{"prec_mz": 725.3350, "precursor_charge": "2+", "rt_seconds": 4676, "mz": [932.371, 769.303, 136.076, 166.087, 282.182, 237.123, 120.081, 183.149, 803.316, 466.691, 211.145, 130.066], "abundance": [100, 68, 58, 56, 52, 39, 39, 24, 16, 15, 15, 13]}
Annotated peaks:
mz,ion
932.371,b(7)
769.303,b(6)
136.076,immonium Y
166.087,y(1)
282.182,PLA internal
237.123,y(2)
120.081,immonium F
183.149,PL-CO internal
466.691,b(7)++
211.145,PL internal
Top hit: HSDGWWYPLAAF
Probability: 0.90
Modified residues: none | Calculated mass: 1448.6513 Da | Cleavages seen: 4 of 11 | Protein's organism: Brucella abortus | Measured neutral mass: 1448.655 Da | Peptide ends: one end was not made by the enzyme

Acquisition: The sample originates from Brucella abortus. Recorded for this sample: strain: 104-M; material: cells. Protease: trypsin. Tandem mass spectra were obtained on Q Exactive.